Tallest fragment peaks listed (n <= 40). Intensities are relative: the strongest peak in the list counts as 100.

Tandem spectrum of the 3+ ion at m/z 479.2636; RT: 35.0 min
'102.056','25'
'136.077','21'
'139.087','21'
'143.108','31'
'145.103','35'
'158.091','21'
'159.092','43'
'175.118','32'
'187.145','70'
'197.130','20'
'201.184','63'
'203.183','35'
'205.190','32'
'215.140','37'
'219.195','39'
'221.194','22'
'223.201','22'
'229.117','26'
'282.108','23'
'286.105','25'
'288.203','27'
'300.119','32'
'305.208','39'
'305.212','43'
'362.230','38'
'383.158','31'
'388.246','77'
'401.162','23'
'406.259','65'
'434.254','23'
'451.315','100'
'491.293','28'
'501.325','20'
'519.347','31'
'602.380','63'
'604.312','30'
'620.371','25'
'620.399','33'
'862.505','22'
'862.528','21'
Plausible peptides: {"[+304.2054]-WVEISNEVR": 0.90}
Modified residues: an iTRAQ 8-plex tag on the N-terminus
Elemental formula: C57[13C]7H102N17[15N]O19
Calculated monoisotopic mass: 1434.7774 Da
Explained intensity: 16%
Cleavages seen: 3 of 8
Protein match: HMG box domain-containing protein (UBTF, A0ABI7WNL0)
Position in protein: 105-113
Measured neutral mass: 1434.769 Da
Order not fixed by the main ion series: V2-I4, S5-V8
Ions assigned:
  102.06 immonium E
  158.09 y1-NH3+
  159.09 immonium W
  175.12 y1+
  305.21 cleaved tag
  491.29 b1+
  604.31 y5+

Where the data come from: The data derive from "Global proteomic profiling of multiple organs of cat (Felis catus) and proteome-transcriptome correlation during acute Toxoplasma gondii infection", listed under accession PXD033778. The sample material stems from Felis catus. Sample conditions: time: 7 days post-infection. The digest was prepared with trypsin. Measured on TripleTOF 5600.